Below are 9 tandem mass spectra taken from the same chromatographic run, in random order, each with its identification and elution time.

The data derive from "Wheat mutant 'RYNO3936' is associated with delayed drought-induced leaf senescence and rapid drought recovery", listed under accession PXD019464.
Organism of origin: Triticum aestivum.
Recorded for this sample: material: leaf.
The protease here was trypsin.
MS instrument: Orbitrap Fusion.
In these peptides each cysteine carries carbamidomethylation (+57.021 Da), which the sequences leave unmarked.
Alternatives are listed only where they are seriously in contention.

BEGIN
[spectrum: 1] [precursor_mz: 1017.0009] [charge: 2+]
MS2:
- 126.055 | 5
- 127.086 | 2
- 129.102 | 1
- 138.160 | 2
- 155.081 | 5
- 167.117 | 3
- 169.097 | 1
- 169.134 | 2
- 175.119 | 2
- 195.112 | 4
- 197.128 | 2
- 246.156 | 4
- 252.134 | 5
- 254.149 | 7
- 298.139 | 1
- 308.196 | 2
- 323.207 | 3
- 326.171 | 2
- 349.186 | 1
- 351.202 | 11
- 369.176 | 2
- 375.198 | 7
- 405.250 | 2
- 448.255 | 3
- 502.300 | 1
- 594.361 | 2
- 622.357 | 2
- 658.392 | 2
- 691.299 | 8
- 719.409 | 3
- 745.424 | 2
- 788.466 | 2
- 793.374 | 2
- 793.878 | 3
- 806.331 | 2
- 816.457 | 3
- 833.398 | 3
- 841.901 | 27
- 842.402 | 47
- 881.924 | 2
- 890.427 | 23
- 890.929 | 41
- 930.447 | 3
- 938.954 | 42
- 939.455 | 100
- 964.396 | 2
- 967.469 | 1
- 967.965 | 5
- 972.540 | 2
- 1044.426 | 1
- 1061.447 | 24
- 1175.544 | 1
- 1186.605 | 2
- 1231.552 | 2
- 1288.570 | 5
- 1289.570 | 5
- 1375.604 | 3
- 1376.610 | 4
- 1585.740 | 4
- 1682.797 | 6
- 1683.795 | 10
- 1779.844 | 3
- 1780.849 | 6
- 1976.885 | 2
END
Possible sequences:
- VGPPPPLSGGLPGTDNSDEAR [confident]
Peak labels: 127.086 is GP-CO internal, 129.102 is a2, 155.081 is GP internal, 167.117 is PP-CO internal, 175.119 is y1, 195.112 is PP internal, 246.156 is y2, 252.134 is GPP internal, 254.149 is b3, 308.196 is PPL internal, 323.207 is a4, 349.186 is GPPP internal, 351.202 is b4, 375.198 is y3, 405.250 is PPPL internal, 448.255 is b5, 502.300 is PPPPL internal, 658.392 is b7, 691.299 is y6, 745.424 is b8, 793.374 is y16²⁺, 793.878 is y16²⁺ iso1, 806.331 is y7, 841.901 is y17²⁺, 842.402 is y17²⁺ iso1, 890.427 is y18²⁺, 890.929 is y18²⁺ iso1, 930.447 is y19-NH3²⁺, 938.954 is y19²⁺, 964.396 is y9, 967.469 is y20²⁺, 1044.426 is y10-NH3, 1061.447 is y10, 1231.552 is y12, 1288.570 is y13, 1289.570 is y13 iso1, 1375.604 is y14, 1376.610 is y14 iso1, 1585.740 is y16, 1682.797 is y17, 1683.795 is y17 iso1, 1779.844 is y18, 1780.849 is y18 iso1
Eluted at 74.6 min

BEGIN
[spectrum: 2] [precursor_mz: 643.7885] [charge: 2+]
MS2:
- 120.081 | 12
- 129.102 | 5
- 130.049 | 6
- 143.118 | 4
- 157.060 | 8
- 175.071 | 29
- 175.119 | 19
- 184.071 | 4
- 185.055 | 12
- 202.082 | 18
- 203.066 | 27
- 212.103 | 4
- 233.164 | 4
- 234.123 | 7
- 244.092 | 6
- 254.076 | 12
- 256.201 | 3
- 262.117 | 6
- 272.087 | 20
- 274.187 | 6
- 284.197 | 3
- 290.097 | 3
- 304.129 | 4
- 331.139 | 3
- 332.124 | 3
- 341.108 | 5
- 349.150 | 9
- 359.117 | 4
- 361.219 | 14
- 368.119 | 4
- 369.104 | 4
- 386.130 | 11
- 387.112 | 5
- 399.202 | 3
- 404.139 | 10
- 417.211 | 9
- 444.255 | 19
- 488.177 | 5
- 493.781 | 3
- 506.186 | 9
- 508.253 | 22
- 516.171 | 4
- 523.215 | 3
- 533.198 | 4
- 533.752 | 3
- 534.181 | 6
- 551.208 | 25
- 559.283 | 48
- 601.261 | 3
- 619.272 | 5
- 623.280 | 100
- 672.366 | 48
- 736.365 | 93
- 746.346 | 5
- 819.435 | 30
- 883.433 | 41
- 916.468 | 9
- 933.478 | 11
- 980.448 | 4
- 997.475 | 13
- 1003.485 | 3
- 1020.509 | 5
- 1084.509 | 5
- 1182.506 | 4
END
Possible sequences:
- DSSNFIDM[+15.9949]SVR [confident]
Peak labels: 120.081 is immonium F, 175.071 is a2, 175.119 is y1, 184.071 is SN-H2O internal, 185.055 is b2-H2O, 202.082 is SN internal, 203.066 is b2, 234.123 is NF-CO internal, 262.117 is NF internal, 272.087 is b3-H2O, 274.187 is y2, 290.097 is b3, 331.139 is SNF-H2O internal, 349.150 is SNF internal, 361.219 is y3, 386.130 is b4-H2O, 387.112 is b4-NH3, 404.139 is b4, 444.255 is y4-CH4SO, 508.253 is y4, 523.215 is a5, 533.198 is b5-H2O, 533.752 is y9-H2O²⁺, 534.181 is b5-NH3, 551.208 is b5, 559.283 is y5-CH4SO, 623.280 is y5, 672.366 is y6-CH4SO, 736.365 is y6, 819.435 is y7-CH4SO, 883.433 is y7, 933.478 is y8-CH4SO, 980.448 is y8-NH3, 997.475 is y8, 1020.509 is y9-CH4SO, 1084.509 is y9
Eluted at 63.5 min

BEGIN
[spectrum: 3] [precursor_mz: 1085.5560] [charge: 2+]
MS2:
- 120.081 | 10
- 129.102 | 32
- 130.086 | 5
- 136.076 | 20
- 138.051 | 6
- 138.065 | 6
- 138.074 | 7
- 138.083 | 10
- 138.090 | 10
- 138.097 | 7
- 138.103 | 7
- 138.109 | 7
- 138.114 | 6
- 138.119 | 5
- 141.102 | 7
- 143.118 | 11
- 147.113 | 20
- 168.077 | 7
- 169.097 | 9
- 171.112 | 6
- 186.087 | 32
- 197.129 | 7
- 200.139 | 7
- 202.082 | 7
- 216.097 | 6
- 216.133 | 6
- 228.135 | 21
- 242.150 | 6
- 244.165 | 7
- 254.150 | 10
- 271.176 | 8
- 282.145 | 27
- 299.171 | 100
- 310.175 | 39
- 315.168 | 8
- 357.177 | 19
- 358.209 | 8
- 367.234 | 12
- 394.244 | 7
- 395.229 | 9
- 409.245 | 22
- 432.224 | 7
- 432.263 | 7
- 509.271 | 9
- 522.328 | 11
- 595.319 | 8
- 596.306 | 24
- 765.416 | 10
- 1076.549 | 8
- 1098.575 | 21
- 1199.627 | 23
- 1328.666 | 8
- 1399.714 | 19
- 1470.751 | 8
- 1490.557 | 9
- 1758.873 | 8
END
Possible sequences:
- QGIINSSAAETGYLQDLVYK [confident]
Peak labels: 129.102 is y1-H2O, 130.086 is y1-NH3, 136.076 is immonium Y, 143.118 is GI-CO internal, 147.113 is y1, 168.077 is b2-H2O, 171.112 is GI internal, 186.087 is b2, 200.139 is IN-CO internal, 202.082 is NS internal, 228.135 is IN internal, 242.150 is LQ internal, 271.176 is a3, 282.145 is b3-NH3, 299.171 is b3, 310.175 is y2, 315.168 is INS internal, 357.177 is LQD internal, 394.244 is b4-H2O, 395.229 is b4-NH3, 409.245 is y3, 509.271 is b5-NH3, 522.328 is y4, 595.319 is b6-H2O, 596.306 is b6-NH3, 765.416 is y6, 1076.549 is prec-H2O²⁺, 1098.575 is y9, 1199.627 is y10, 1328.666 is y11, 1399.714 is y12, 1470.751 is y13, 1758.873 is y16
Eluted at 82.7 min

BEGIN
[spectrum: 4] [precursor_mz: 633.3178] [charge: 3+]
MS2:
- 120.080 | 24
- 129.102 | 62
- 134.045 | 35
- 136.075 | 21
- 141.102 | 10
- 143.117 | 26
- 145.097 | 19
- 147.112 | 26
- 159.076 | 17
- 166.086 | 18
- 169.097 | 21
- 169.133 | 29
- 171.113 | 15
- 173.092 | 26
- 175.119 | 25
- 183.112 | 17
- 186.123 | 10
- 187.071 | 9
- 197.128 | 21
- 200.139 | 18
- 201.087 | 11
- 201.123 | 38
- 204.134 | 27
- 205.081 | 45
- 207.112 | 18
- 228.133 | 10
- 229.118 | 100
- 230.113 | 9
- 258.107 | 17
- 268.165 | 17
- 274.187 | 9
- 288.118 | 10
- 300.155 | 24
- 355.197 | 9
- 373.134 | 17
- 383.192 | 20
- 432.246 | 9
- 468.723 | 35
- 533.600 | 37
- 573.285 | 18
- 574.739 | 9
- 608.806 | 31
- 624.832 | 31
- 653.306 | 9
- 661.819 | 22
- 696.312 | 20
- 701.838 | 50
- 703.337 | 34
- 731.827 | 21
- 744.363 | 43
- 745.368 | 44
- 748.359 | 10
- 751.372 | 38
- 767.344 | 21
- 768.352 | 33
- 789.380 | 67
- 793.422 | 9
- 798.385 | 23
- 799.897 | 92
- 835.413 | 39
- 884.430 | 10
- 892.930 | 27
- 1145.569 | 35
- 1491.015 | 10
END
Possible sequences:
- IDAPVADAPEKTEEVEGK [confident]
Peak labels: 129.102 is y1-H2O, 147.112 is y1, 186.123 is y2-H2O, 201.123 is a2, 204.134 is y2, 229.118 is b2, 258.107 is ADA internal, 268.165 is APV internal, 300.155 is b3, 355.197 is PEK internal, 383.192 is DAPV internal, 432.246 is y4, 533.600 is y15³⁺, 573.285 is y10²⁺, 608.806 is y11²⁺, 701.838 is y13²⁺, 751.372 is y14²⁺, 799.897 is y15²⁺, 835.413 is y16²⁺, 892.930 is y17²⁺, 1145.569 is y10
Eluted at 56.6 min

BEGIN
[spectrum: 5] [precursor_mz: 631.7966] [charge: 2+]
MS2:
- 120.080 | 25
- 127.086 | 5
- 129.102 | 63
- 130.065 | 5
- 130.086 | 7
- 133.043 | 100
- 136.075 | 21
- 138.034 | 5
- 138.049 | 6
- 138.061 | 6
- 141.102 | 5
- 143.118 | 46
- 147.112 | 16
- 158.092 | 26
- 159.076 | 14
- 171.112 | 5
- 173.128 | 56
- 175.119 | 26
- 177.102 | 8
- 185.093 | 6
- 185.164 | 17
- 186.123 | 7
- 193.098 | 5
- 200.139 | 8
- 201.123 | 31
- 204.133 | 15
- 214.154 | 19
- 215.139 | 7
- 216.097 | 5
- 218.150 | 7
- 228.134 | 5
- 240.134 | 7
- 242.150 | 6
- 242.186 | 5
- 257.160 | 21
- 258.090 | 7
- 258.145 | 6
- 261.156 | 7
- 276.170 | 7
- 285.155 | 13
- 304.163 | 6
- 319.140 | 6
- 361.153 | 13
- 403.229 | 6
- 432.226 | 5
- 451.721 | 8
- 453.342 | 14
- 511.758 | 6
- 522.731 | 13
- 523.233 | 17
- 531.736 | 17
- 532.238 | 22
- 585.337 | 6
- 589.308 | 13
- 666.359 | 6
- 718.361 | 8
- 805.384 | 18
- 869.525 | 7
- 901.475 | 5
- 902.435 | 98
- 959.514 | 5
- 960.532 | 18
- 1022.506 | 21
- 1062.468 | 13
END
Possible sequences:
- SLCPSEWVER [confident]
Peak labels: 133.043 is immonium C(cam), 158.092 is y1-NH3, 173.128 is a2, 175.119 is y1, 201.123 is b2, 304.163 is y2, 361.153 is b3, 403.229 is y3, 451.721 is y7²⁺, 522.731 is y8-H2O²⁺, 531.736 is y8²⁺, 532.238 is y8²⁺ iso1, 589.308 is y4, 805.384 is y6, 902.435 is y7, 1062.468 is y8
Eluted at 73.3 min

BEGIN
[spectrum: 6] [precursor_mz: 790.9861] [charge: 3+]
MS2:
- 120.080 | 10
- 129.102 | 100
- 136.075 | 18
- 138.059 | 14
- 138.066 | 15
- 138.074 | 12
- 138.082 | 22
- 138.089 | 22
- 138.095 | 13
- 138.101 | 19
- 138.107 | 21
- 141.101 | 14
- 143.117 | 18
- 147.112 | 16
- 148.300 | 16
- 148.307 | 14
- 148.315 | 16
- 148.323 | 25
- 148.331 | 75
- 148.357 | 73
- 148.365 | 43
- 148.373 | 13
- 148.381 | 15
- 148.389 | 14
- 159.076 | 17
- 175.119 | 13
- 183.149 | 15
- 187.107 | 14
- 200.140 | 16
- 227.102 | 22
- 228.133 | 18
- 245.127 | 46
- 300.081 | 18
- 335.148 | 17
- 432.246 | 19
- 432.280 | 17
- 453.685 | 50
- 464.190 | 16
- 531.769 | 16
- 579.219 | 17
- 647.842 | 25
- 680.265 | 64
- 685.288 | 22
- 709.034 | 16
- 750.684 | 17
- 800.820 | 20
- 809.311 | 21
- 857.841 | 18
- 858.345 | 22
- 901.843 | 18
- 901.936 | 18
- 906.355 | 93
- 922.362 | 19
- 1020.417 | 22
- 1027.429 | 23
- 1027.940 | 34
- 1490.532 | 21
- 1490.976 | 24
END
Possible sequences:
- DSDPLENYCKENPETDECR [confident]
Peak labels: 136.075 is immonium Y, 175.119 is y1, 300.081 is b3-H2O, 335.148 is y2, 453.685 is y7²⁺, 464.190 is y3, 579.219 is y4, 680.265 is y5, 685.288 is y16³⁺, 800.820 is y12²⁺, 809.311 is y6, 857.841 is y13²⁺, 858.345 is y13²⁺ iso1, 906.355 is y7, 922.362 is y14²⁺, 1027.429 is y16²⁺
Eluted at 62.7 min

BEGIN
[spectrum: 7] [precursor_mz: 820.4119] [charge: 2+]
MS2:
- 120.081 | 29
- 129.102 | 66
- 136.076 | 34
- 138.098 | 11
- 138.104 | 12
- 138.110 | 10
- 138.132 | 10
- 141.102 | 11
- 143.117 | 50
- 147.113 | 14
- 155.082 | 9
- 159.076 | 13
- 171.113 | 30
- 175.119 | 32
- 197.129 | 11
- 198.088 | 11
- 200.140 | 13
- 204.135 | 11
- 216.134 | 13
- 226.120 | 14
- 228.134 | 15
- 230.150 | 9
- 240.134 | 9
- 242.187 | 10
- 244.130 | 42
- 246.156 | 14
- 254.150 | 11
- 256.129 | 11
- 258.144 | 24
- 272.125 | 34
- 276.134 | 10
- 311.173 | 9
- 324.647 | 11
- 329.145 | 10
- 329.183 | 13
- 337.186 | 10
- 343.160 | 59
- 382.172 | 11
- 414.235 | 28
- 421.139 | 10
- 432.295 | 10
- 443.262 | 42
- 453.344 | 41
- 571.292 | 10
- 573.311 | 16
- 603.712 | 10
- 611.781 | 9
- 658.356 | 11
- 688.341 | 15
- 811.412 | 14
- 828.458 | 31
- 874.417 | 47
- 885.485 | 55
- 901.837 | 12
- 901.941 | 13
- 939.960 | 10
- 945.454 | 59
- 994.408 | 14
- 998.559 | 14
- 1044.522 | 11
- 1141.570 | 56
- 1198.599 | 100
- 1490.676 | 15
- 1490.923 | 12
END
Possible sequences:
- AVDGVGPVAWDNNVAR [confident]
Peak labels: 143.117 is a2, 171.113 is b2, 175.119 is y1, 246.156 is y2, 254.150 is VGP internal, 258.144 is a3, 272.125 is VDG internal, 311.173 is GVGP internal, 329.145 is DGVG internal, 343.160 is b4, 571.292 is y10²⁺, 573.311 is y5, 688.341 is y6, 811.412 is prec-H2O²⁺, 874.417 is y7, 945.454 is y8, 1044.522 is y9, 1141.570 is y10, 1198.599 is y11
Eluted at 74.6 min

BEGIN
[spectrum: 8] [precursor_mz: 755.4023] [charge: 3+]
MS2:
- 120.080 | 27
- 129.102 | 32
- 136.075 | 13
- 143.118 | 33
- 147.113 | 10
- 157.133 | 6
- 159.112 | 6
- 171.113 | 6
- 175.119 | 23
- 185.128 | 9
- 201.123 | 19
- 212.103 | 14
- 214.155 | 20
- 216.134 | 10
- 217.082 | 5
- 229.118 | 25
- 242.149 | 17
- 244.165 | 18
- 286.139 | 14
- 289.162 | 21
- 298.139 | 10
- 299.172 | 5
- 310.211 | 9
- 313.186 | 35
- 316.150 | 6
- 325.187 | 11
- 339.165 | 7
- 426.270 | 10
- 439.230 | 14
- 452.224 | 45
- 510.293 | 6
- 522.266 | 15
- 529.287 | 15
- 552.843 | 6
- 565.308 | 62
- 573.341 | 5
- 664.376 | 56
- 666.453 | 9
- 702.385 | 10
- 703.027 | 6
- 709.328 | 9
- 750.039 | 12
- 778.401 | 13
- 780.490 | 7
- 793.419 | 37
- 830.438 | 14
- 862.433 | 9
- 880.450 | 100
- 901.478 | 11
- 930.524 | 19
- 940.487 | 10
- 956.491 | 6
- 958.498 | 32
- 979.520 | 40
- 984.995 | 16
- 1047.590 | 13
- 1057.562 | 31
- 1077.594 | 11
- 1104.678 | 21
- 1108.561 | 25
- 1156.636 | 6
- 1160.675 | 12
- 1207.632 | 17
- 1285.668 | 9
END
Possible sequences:
- LAQLFEQAGVVEVSEVIYNR [confident]
Peak labels: 120.080 is immonium F, 136.075 is immonium Y, 157.133 is a2, 175.119 is y1, 185.128 is b2, 201.123 is VE-CO internal, 214.155 is QL-CO internal, 217.082 is SE internal, 229.118 is VE internal, 242.149 is QL internal, 289.162 is y2, 298.139 is EVS-H2O internal, 313.186 is b3, 316.150 is EVS internal, 426.270 is b4, 452.224 is y3, 565.308 is y4, 573.341 is b5, 664.376 is y5, 702.385 is b6, 793.419 is y6, 830.438 is b7, 862.433 is y7-H2O, 880.450 is y7, 901.478 is b8, 940.487 is b9-H2O, 958.498 is b9, 979.520 is y8, 1057.562 is b10, 1108.561 is y9, 1156.636 is b11, 1207.632 is y10, 1285.668 is b12
Eluted at 87.0 min

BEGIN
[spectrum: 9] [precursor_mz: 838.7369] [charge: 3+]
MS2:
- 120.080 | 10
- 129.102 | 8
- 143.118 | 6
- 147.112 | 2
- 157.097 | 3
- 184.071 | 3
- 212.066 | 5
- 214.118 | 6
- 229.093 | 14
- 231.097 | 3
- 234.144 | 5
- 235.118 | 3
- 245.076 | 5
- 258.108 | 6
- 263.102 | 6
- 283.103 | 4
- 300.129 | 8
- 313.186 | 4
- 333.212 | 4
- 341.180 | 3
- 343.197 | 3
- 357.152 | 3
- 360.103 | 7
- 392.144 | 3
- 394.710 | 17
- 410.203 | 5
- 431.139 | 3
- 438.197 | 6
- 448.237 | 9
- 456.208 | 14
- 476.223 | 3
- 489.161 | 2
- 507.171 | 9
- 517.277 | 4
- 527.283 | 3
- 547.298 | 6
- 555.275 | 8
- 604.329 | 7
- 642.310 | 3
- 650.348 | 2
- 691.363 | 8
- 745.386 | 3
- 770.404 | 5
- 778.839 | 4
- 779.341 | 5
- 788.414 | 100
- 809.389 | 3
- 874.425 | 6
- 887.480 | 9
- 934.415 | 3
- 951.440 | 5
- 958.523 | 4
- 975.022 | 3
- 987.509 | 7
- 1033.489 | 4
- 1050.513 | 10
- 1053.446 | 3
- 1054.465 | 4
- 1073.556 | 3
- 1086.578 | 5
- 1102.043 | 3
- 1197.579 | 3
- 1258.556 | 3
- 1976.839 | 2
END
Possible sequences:
- NNAGFPHNVVFDEDAVPSGVDVSK [confident]
Peak labels: 120.080 is immonium F, 129.102 is y1-H2O, 147.112 is y1, 157.097 is GV internal, 212.066 is b2-NH3, 214.118 is NV internal, 229.093 is b2, 234.144 is y2, 235.118 is PH internal, 245.076 is DE internal, 263.102 is FD internal, 283.103 is b3-NH3, 300.129 is b3, 313.186 is NVV internal, 333.212 is y3, 341.180 is VPSG internal, 357.152 is b4, 360.103 is DED internal, 392.144 is FDE internal, 394.710 is y8²⁺, 431.139 is DEDA internal, 448.237 is y4, 456.208 is PSGVD internal, 476.223 is b9²⁺, 507.171 is FDED internal, 547.298 is PHNVV internal, 555.275 is PSGVDV internal, 604.329 is y6, 691.363 is y7, 770.404 is y8-H2O, 778.839 is b14²⁺, 779.341 is b14²⁺ iso1, 788.414 is y8, 887.480 is y9, 934.415 is b9-NH3, 951.440 is b9, 958.523 is y10, 1033.489 is b10-NH3, 1050.513 is b10, 1073.556 is y11, 1197.579 is b11
Probably co-isolated: TEFDVVIEEVPSSAR [z=2] - 231.097 is b2, 745.386 is y7, 874.425 is y8, 987.509 is y9, 1086.578 is y10
Eluted at 78.6 min